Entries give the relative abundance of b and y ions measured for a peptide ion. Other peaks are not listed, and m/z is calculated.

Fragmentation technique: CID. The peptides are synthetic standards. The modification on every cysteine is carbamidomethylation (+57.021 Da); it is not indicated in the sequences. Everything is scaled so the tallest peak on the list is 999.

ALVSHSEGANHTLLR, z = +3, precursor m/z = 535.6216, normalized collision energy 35
[
175.119;10 <y1>
185.128;100 <b2>
284.197;40 <b3>
288.203;20 <y2>
320.200;50 <y5++>
371.229;20 <b4>
377.222;30 <y6++>
401.287;80 <y3>
412.741;110 <y7++>
441.251;400 <y8++>
483.736;10 <b10++>
502.335;180 <y4>
505.773;80 <y9++>
508.288;40 <b5>
549.289;220 <y10++>
552.265;60 <b11++>
595.320;20 <b6>
602.789;50 <b12++>
617.818;320 <y11++>
639.394;60 <y5>
659.331;20 <b13++>
661.334;909 <y12++>
710.868;999 <y13++>
715.873;40 <b14++>
724.362;50 <b7>
753.437;30 <y6>
767.410;20 <y14++>
781.384;10 <b8>
852.421;30 <b9>
881.495;30 <y8>
966.464;50 <b10>
1010.538;30 <y9>
1097.570;40 <y10>
]

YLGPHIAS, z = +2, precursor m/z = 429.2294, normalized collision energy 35
[
177.087;10 <y2>
277.155;380 <b2>
334.176;30 <b3>
341.190;20 <b6++>
347.698;30 <y7++>
376.708;160 <b7++>
524.283;30 <y5>
568.288;20 <b5>
581.304;999 <y6>
681.372;30 <b6>
694.388;40 <y7>
752.409;60 <b7>
]

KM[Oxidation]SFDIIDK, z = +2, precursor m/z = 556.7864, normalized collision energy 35
[
262.140;268 <y2>
276.138;49 <b2>
375.224;122 <y3>
483.734;49 <b8++>
488.308;658 <y4>
492.739;49 <y8++>
603.335;49 <y5>
625.265;390 <b5>
738.349;171 <b6>
750.403;73 <y6>
837.435;512 <y7>
851.433;292 <b7>
966.460;366 <b8>
984.471;999 <y8>
]

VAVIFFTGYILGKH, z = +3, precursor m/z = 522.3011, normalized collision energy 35
[
171.113;40 <b2>
270.181;40 <b3>
383.265;20 <b4>
591.819;200 <y10++>
648.361;380 <y11++>
697.895;999 <y12++>
733.414;170 <y13++>
]

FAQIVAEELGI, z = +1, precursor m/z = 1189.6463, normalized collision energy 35
[
559.324;50 <b5>
630.361;20 <b6>
730.398;30 <y7>
759.404;100 <b7>
843.482;40 <y8>
888.446;360 <b8>
971.541;20 <y9>
1001.530;999 <b9>
1042.578;10 <y10>
1058.552;679 <b10>
]

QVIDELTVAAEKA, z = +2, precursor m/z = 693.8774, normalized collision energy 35
[
218.150;143 <y2>
228.134;71 <b2>
341.218;71 <b3>
347.193;178 <y3>
418.230;535 <y4>
456.245;36 <b4>
489.267;999 <y5>
580.314;250 <y11++>
585.288;178 <b5>
588.335;428 <y6>
629.848;36 <y12++>
649.354;535 <b12++>
799.420;107 <b7>
802.467;428 <y8>
898.488;178 <b8>
931.509;321 <y9>
969.525;143 <b9>
1040.562;107 <b10>
1046.536;571 <y10>
1159.620;820 <y11>
1169.605;321 <b11>
]

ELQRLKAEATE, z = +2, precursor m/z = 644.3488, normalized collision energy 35
[
243.134;73 <b2>
249.108;195 <y2>
320.145;97 <y3>
371.193;49 <b3>
384.740;73 <b6++>
420.259;97 <b7++>
449.188;97 <y4>
459.256;49 <y8++>
484.780;244 <b8++>
520.225;366 <y5>
523.285;244 <y9++>
527.294;390 <b4>
570.822;512 <b10++>
579.828;487 <y10++>
640.378;49 <b5>
761.404;49 <y7>
768.473;999 <b6>
839.510;414 <b7>
917.505;122 <y8>
968.552;414 <b8>
1039.589;390 <b9>
1045.564;146 <y9>
1140.637;24 <b10>
1158.648;73 <y10>
]

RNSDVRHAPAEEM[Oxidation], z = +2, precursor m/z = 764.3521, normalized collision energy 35
[
271.151;20 <b2>
468.742;20 <b8++>
473.210;999 <b4>
478.716;10 <y8++>
528.251;30 <y9++>
552.786;40 <b10++>
592.228;90 <y5>
617.308;210 <b11++>
663.265;40 <y6>
681.829;430 <b12++>
686.302;120 <y12++>
728.380;70 <b6>
800.324;30 <y7>
936.476;60 <b8>
956.425;20 <y8>
1055.494;689 <y9>
1371.596;20 <y12>
]

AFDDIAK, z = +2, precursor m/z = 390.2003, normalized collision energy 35
[
147.113;20 <y1>
218.150;20 <y2>
219.113;290 <b2>
331.234;20 <y3>
334.140;30 <b3>
354.682;20 <y6++>
446.261;40 <y4>
449.167;10 <b4>
561.288;999 <y5>
562.251;320 <b5>
633.288;20 <b6>
708.356;70 <y6>
]

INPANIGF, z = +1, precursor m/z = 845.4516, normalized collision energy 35
[
396.224;120 <b4>
450.235;20 <y4>
510.267;130 <b5>
521.272;20 <y5>
618.325;999 <y6>
623.351;889 <b6>
680.373;90 <b7>
732.367;20 <y7>
]

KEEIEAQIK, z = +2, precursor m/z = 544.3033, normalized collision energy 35
[
230.150;10 <y4++>
258.145;60 <b2>
260.197;70 <y2>
351.213;50 <y6++>
387.187;50 <b3>
388.255;40 <y3>
415.735;90 <y7++>
459.293;250 <y4>
480.256;30 <y8++>
500.271;70 <b4>
588.335;210 <y5>
629.314;130 <b5>
700.351;60 <b6>
701.419;260 <y6>
828.410;170 <b7>
830.462;609 <y7>
941.494;300 <b8>
959.504;999 <y8>
]

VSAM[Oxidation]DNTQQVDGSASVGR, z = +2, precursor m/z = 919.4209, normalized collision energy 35
[
331.209;30 <y3>
405.180;10 <b4>
418.241;90 <y4>
489.278;60 <y5>
520.207;40 <b5>
576.310;70 <y6>
633.331;260 <y7>
634.250;60 <b6>
717.334;30 <y14++>
735.298;20 <b7>
748.358;999 <y8>
790.852;30 <y15++>
826.371;110 <y16++>
847.427;320 <y9>
863.356;70 <b8>
869.887;30 <y17++>
975.485;210 <y10>
991.415;110 <b9>
1090.483;310 <b10>
1103.544;110 <y11>
1204.592;80 <y12>
1205.510;160 <b11>
1262.532;30 <b12>
1318.635;90 <y13>
1349.564;20 <b13>
1420.601;40 <b14>
1433.661;50 <y14>
1507.633;30 <b15>
1606.701;60 <b16>
1663.723;20 <b17>
]

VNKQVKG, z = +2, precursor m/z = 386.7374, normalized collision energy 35
[
204.134;240 <y2>
214.119;280 <b2>
280.182;70 <y5++>
285.174;10 <b5++>
303.203;110 <y3>
337.203;999 <y6++>
342.214;300 <b3>
349.221;849 <b6++>
431.261;220 <y4>
470.272;140 <b4>
559.356;899 <y5>
569.341;470 <b5>
673.399;270 <y6>
]

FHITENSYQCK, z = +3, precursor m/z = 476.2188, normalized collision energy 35
[
147.113;28 <y1>
285.135;83 <b2>
299.636;139 <y4++>
307.143;55 <y2>
343.152;83 <y5++>
371.680;111 <b6++>
400.174;333 <y6++>
415.196;389 <b7++>
435.202;555 <y3>
464.695;999 <y7++>
496.727;194 <b8++>
560.757;55 <b9++>
571.761;28 <y9++>
598.265;416 <y4>
628.309;111 <b5>
640.772;111 <b10++>
685.297;111 <y5>
742.352;83 <b6>
829.384;83 <b7>
]